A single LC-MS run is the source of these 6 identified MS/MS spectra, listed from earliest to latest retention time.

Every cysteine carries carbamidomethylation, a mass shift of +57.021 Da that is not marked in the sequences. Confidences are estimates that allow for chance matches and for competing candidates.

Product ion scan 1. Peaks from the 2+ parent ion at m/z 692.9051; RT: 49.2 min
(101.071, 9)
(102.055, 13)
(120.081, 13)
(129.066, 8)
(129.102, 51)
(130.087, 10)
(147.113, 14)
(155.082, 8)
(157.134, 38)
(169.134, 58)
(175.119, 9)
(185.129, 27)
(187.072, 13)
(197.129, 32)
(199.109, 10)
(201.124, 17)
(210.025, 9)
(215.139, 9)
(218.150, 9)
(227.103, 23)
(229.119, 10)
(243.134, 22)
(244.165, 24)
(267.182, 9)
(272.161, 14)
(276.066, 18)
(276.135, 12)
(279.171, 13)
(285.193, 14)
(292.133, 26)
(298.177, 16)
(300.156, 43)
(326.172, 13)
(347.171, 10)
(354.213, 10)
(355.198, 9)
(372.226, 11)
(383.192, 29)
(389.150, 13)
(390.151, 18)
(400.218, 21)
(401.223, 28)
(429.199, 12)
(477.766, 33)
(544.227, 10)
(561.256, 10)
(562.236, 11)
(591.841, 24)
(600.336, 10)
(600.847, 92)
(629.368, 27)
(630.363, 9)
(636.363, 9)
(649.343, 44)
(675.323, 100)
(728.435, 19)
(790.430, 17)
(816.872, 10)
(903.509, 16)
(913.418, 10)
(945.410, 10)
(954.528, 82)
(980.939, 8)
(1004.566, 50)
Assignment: LAPVTLTDEKVAK
How sure: 99%
Close rivals: none in contention
Explained intensity: 29%; Protein: Protein MULTIPLE CHLOROPLAST DIVISION SITE 1 (AXG93_3242s1170, A0A176WJG0)
Assigned peaks:
(101.071, 9) [none]
(102.055, 13) [E immonium]
(120.081, 13) [none]
(129.066, 8) [none]
(129.102, 51) [y1-18]
(130.087, 10) [y1-17]
(147.113, 14) [y1]
(155.082, 8) [none]
(157.134, 38) [a2]
(169.134, 58) [none]
(175.119, 9) [none]
(185.129, 27) [b2]
(187.072, 13) [none]
(197.129, 32) [none]
(199.109, 10) [none]
(201.124, 17) [y2-17]
(210.025, 9) [none]
(215.139, 9) [none]
(218.150, 9) [y2]
(227.103, 23) [none]
(229.119, 10) [none]
(243.134, 22) [none]
(244.165, 24) [none]
(267.182, 9) [none]
(272.161, 14) [none]
(276.066, 18) [none]
(276.135, 12) [none]
(279.171, 13) [none]
(285.193, 14) [none]
(292.133, 26) [none]
(298.177, 16) [int. PVT]
(300.156, 43) [none]
(326.172, 13) [none]
(347.171, 10) [none]
(354.213, 10) [none]
(355.198, 9) [none]
(372.226, 11) [none]
(383.192, 29) [none]
(389.150, 13) [none]
(390.151, 18) [none]
(400.218, 21) [none]
(401.223, 28) [none]
(429.199, 12) [none]
(477.766, 33) [none]
(544.227, 10) [none]
(561.256, 10) [none]
(562.236, 11) [none]
(591.841, 24) [y11-18(2+)]
(600.336, 10) [none]
(600.847, 92) [y11(2+)]
(629.368, 27) [none]
(630.363, 9) [none]
(636.363, 9) [y12(2+)]
(649.343, 44) [none]
(675.323, 100) [none]
(728.435, 19) [none]
(790.430, 17) [y7]
(816.872, 10) [none]
(903.509, 16) [y8]
(913.418, 10) [none]
(945.410, 10) [none]
(954.528, 82) [none]
(980.939, 8) [none]
(1004.566, 50) [y9]

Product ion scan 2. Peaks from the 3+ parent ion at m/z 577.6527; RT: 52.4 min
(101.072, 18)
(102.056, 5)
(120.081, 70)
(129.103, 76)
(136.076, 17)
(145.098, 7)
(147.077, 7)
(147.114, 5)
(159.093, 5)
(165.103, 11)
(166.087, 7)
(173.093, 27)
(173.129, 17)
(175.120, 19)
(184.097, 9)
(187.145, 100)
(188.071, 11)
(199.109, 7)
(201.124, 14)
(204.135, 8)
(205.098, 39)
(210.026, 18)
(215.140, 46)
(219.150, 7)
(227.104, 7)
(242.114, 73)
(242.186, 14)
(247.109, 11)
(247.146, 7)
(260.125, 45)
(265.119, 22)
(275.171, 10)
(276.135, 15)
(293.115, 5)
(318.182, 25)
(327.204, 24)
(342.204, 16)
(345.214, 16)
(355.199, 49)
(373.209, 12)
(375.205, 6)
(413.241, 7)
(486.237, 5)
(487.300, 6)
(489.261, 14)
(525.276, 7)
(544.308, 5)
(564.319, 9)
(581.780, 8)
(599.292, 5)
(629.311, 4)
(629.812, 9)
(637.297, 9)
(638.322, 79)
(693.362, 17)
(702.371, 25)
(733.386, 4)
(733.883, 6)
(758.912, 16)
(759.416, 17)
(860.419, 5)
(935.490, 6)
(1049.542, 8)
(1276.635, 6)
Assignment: TLLKPENGGKEFLER
How sure: 99%
Close rivals: none in contention
Explained intensity: 41%; Protein: Alkaline/neutral invertase (AXG93_2528s2080, A0A176WNW2)
Assigned peaks:
(101.072, 18) [none]
(102.056, 5) [E immonium]
(120.081, 70) [F immonium]
(129.103, 76) [none]
(136.076, 17) [none]
(145.098, 7) [none]
(147.077, 7) [none]
(147.114, 5) [none]
(159.093, 5) [none]
(165.103, 11) [none]
(166.087, 7) [none]
(173.093, 27) [none]
(173.129, 17) [none]
(175.120, 19) [y1]
(184.097, 9) [none]
(187.145, 100) [a2]
(188.071, 11) [none]
(199.109, 7) [none]
(201.124, 14) [none]
(204.135, 8) [none]
(205.098, 39) [none]
(210.026, 18) [none]
(215.140, 46) [b2]
(219.150, 7) [none]
(227.104, 7) [none]
(242.114, 73) [none]
(242.186, 14) [none]
(247.109, 11) [none]
(247.146, 7) [none]
(260.125, 45) [none]
(265.119, 22) [none]
(275.171, 10) [none]
(276.135, 15) [none]
(293.115, 5) [none]
(318.182, 25) [none]
(327.204, 24) [none]
(342.204, 16) [none]
(345.214, 16) [none]
(355.199, 49) [int. KPE]
(373.209, 12) [none]
(375.205, 6) [none]
(413.241, 7) [none]
(486.237, 5) [none]
(487.300, 6) [none]
(489.261, 14) [none]
(525.276, 7) [y9(2+)]
(544.308, 5) [none]
(564.319, 9) [y4]
(581.780, 8) [none]
(599.292, 5) [none]
(629.311, 4) [y11-18(2+)]
(629.812, 9) [y11-17(2+)]
(637.297, 9) [none]
(638.322, 79) [y11(2+)]
(693.362, 17) [y5]
(702.371, 25) [y12(2+)]
(733.386, 4) [none]
(733.883, 6) [none]
(758.912, 16) [y13(2+)]
(759.416, 17) [y13(2+)+i]
(860.419, 5) [none]
(935.490, 6) [y8]
(1049.542, 8) [y9]
(1276.635, 6) [none]

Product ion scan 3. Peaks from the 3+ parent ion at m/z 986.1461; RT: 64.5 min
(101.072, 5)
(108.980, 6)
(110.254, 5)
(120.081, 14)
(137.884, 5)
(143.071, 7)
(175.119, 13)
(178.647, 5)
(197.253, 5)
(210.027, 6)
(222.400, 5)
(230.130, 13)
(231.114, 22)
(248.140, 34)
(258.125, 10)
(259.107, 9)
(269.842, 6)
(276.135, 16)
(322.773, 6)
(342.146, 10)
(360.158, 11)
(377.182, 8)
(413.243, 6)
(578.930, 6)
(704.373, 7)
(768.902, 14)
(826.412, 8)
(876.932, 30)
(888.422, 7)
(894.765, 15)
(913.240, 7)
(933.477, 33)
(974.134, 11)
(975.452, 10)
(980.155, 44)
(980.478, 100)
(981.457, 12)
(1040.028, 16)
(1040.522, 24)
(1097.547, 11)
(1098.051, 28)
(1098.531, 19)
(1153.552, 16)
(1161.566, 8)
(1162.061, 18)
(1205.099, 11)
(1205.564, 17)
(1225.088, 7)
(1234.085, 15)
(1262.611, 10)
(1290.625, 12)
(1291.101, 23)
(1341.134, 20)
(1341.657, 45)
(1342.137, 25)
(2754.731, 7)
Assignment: QFTGGGSQDNVITDEAELQRHQQLER
How sure: 90%
Close rivals: none in contention
Explained intensity: 56%
Assigned peaks:
(101.072, 5) [a1]
(108.980, 6) [none]
(110.254, 5) [none]
(120.081, 14) [F immonium]
(137.884, 5) [none]
(143.071, 7) [none]
(175.119, 13) [y1]
(178.647, 5) [none]
(197.253, 5) [none]
(210.027, 6) [none]
(222.400, 5) [none]
(230.130, 13) [none]
(231.114, 22) [none]
(248.140, 34) [a2]
(258.125, 10) [b2-18]
(259.107, 9) [b2-17]
(269.842, 6) [none]
(276.135, 16) [b2]
(322.773, 6) [none]
(342.146, 10) [none]
(360.158, 11) [b3-17]
(377.182, 8) [b3]
(413.243, 6) [none]
(578.930, 6) [none]
(704.373, 7) [y11(2+)]
(768.902, 14) [y12(2+)]
(826.412, 8) [y13(2+)]
(876.932, 30) [y14(2+)]
(888.422, 7) [none]
(894.765, 15) [none]
(913.240, 7) [none]
(933.477, 33) [y15(2+)]
(974.134, 11) [none]
(975.452, 10) [none]
(980.155, 44) [p-18(3+)]
(980.478, 100) [p-17(3+)]
(981.457, 12) [none]
(1040.028, 16) [y17(2+)]
(1040.522, 24) [y17(2+)+i]
(1097.547, 11) [y18(2+)]
(1098.051, 28) [none]
(1098.531, 19) [none]
(1153.552, 16) [none]
(1161.566, 8) [y19(2+)]
(1162.061, 18) [y19(2+)+i]
(1205.099, 11) [y20(2+)]
(1205.564, 17) [none]
(1225.088, 7) [y21-17(2+)]
(1234.085, 15) [none]
(1262.611, 10) [none]
(1290.625, 12) [y23(2+)]
(1291.101, 23) [none]
(1341.134, 20) [y24(2+)]
(1341.657, 45) [none]
(1342.137, 25) [none]
(2754.731, 7) [none]

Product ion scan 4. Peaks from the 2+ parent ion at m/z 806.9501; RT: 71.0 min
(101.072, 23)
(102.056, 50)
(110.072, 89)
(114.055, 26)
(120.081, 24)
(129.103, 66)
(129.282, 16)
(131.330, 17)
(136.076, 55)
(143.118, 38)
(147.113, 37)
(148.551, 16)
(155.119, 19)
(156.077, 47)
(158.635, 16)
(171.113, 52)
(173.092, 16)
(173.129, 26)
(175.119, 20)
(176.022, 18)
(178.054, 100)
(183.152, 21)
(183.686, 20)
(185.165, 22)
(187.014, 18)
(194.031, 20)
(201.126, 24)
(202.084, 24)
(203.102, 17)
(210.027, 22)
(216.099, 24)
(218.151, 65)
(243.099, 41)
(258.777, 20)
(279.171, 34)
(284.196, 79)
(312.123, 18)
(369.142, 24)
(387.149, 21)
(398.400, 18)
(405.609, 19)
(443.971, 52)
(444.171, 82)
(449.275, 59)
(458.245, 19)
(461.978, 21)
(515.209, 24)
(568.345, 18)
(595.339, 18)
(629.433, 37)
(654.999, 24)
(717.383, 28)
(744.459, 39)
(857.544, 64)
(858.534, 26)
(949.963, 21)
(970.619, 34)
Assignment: (ac)-AESGGAQIIDGKLIAK
How sure: 99%
Close rivals: none in contention
Explained intensity: 36%; Protein: Uncharacterized protein (AXG93_673s1540, A0A176WIM3)
Assigned peaks:
(101.072, 23) [Q immonium]
(102.056, 50) [E immonium]
(110.072, 89) [none]
(114.055, 26) [b1]
(120.081, 24) [none]
(129.103, 66) [y1-18]
(129.282, 16) [none]
(131.330, 17) [none]
(136.076, 55) [none]
(143.118, 38) [none]
(147.113, 37) [y1]
(148.551, 16) [none]
(155.119, 19) [none]
(156.077, 47) [none]
(158.635, 16) [none]
(171.113, 52) [none]
(173.092, 16) [none]
(173.129, 26) [none]
(175.119, 20) [none]
(176.022, 18) [none]
(178.054, 100) [none]
(183.152, 21) [none]
(183.686, 20) [none]
(185.165, 22) [none]
(187.014, 18) [none]
(194.031, 20) [none]
(201.126, 24) [y2-17]
(202.084, 24) [int. SGG]
(203.102, 17) [none]
(210.027, 22) [none]
(216.099, 24) [none]
(218.151, 65) [y2]
(243.099, 41) [b2]
(258.777, 20) [none]
(279.171, 34) [none]
(284.196, 79) [none]
(312.123, 18) [none]
(369.142, 24) [b4-18]
(387.149, 21) [b4]
(398.400, 18) [none]
(405.609, 19) [none]
(443.971, 52) [none]
(444.171, 82) [b5]
(449.275, 59) [none]
(458.245, 19) [none]
(461.978, 21) [none]
(515.209, 24) [b6]
(568.345, 18) [none]
(595.339, 18) [none]
(629.433, 37) [y6]
(654.999, 24) [none]
(717.383, 28) [none]
(744.459, 39) [y7]
(857.544, 64) [y8]
(858.534, 26) [none]
(949.963, 21) [none]
(970.619, 34) [y9]

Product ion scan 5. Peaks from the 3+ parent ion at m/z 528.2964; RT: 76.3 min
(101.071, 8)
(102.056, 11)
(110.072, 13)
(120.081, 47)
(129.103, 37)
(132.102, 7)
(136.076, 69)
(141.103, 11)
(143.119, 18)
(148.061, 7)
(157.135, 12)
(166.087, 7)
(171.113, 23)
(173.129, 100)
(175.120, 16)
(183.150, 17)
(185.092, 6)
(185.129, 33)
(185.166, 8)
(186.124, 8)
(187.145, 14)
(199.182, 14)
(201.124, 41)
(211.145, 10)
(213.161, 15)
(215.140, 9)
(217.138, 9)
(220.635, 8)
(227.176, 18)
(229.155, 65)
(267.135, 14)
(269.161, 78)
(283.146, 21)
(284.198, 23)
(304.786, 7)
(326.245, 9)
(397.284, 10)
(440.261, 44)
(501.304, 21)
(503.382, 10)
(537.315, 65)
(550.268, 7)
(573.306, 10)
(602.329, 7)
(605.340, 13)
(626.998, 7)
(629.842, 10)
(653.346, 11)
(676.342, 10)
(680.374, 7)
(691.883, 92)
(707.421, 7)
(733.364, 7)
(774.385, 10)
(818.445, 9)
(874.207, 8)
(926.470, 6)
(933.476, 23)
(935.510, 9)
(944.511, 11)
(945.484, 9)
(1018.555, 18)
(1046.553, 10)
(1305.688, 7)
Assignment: SLGSFRLDGIPPAPR
How sure: 90%
Close rivals: none in contention
Explained intensity: 46%
Assigned peaks:
(101.071, 8) [none]
(102.056, 11) [none]
(110.072, 13) [none]
(120.081, 47) [F immonium]
(129.103, 37) [none]
(132.102, 7) [none]
(136.076, 69) [none]
(141.103, 11) [none]
(143.119, 18) [int. LG-28]
(148.061, 7) [none]
(157.135, 12) [none]
(166.087, 7) [none]
(171.113, 23) [int. LG]
(173.129, 100) [a2]
(175.120, 16) [y1]
(183.150, 17) [int. IP-28]
(185.092, 6) [none]
(185.129, 33) [none]
(185.166, 8) [none]
(186.124, 8) [none]
(187.145, 14) [none]
(199.182, 14) [none]
(201.124, 41) [b2]
(211.145, 10) [int. IP]
(213.161, 15) [none]
(215.140, 9) [none]
(217.138, 9) [none]
(220.635, 8) [y4(2+)]
(227.176, 18) [none]
(229.155, 65) [none]
(267.135, 14) [none]
(269.161, 78) [y5(2+)]
(283.146, 21) [none]
(284.198, 23) [none]
(304.786, 7) [none]
(326.245, 9) [none]
(397.284, 10) [none]
(440.261, 44) [y4]
(501.304, 21) [none]
(503.382, 10) [none]
(537.315, 65) [y5]
(550.268, 7) [none]
(573.306, 10) [none]
(602.329, 7) [none]
(605.340, 13) [none]
(626.998, 7) [none]
(629.842, 10) [none]
(653.346, 11) [none]
(676.342, 10) [none]
(680.374, 7) [none]
(691.883, 92) [y13(2+)]
(707.421, 7) [y7]
(733.364, 7) [none]
(774.385, 10) [none]
(818.445, 9) [none]
(874.207, 8) [none]
(926.470, 6) [none]
(933.476, 23) [b9]
(935.510, 9) [none]
(944.511, 11) [none]
(945.484, 9) [none]
(1018.555, 18) [none]
(1046.553, 10) [none]
(1305.688, 7) [none]

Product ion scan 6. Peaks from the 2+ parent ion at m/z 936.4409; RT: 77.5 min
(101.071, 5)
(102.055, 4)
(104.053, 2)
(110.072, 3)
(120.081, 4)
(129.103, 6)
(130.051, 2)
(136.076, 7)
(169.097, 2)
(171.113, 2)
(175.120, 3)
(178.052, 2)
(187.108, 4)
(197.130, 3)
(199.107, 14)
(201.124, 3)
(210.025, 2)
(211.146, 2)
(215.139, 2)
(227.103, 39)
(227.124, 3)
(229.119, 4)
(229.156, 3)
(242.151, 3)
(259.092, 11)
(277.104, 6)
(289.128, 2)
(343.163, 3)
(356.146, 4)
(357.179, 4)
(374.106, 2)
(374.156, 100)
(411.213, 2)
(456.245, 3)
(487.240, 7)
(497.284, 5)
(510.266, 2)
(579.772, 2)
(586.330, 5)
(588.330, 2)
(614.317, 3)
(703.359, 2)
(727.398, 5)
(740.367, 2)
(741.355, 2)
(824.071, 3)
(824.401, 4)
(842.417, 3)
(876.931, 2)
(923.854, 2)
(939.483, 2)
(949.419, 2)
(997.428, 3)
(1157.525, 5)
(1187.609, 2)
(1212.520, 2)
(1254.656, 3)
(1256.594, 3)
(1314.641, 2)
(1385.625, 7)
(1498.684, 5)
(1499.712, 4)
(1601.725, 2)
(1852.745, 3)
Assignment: DLQKEIDEGEVEIPEE
How sure: 99%
Close rivals: none in contention
Explained intensity: 68%
Assigned peaks:
(101.071, 5) [Q immonium]
(102.055, 4) [E immonium]
(104.053, 2) [none]
(110.072, 3) [none]
(120.081, 4) [none]
(129.103, 6) [none]
(130.051, 2) [y1-18]
(136.076, 7) [none]
(169.097, 2) [none]
(171.113, 2) [none]
(175.120, 3) [none]
(178.052, 2) [none]
(187.108, 4) [none]
(197.130, 3) [none]
(199.107, 14) [int. PE-28]
(201.124, 3) [a2]
(210.025, 2) [none]
(211.146, 2) [int. IP]
(215.139, 2) [none]
(227.103, 39) [int. PE]
(227.124, 3) [none]
(229.119, 4) [b2]
(229.156, 3) [none]
(242.151, 3) [int. LQ]
(259.092, 11) [y2-18]
(277.104, 6) [y2]
(289.128, 2) [none]
(343.163, 3) [none]
(356.146, 4) [y3-18]
(357.179, 4) [b3]
(374.106, 2) [none]
(374.156, 100) [y3]
(411.213, 2) [none]
(456.245, 3) [none]
(487.240, 7) [y4]
(497.284, 5) [none]
(510.266, 2) [none]
(579.772, 2) [none]
(586.330, 5) [none]
(588.330, 2) [none]
(614.317, 3) [b5]
(703.359, 2) [none]
(727.398, 5) [b6]
(740.367, 2) [none]
(741.355, 2) [b13-17(2+)]
(824.071, 3) [none]
(824.401, 4) [b7-18]
(842.417, 3) [b7]
(876.931, 2) [none]
(923.854, 2) [none]
(939.483, 2) [none]
(949.419, 2) [none]
(997.428, 3) [none]
(1157.525, 5) [b10]
(1187.609, 2) [none]
(1212.520, 2) [none]
(1254.656, 3) [none]
(1256.594, 3) [b11]
(1314.641, 2) [none]
(1385.625, 7) [b12]
(1498.684, 5) [y13-17]
(1499.712, 4) [none]
(1601.725, 2) [none]
(1852.745, 3) [none]

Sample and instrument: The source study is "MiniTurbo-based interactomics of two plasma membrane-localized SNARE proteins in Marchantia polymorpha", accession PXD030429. Sample source (organism): Marchantia polymorpha. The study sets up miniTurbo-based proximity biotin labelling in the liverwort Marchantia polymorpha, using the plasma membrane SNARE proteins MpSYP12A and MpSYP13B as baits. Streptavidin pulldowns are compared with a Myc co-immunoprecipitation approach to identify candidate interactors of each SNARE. The enzyme used for digestion was trypsin. Data were collected with HCD fragmentation on Q Exactive.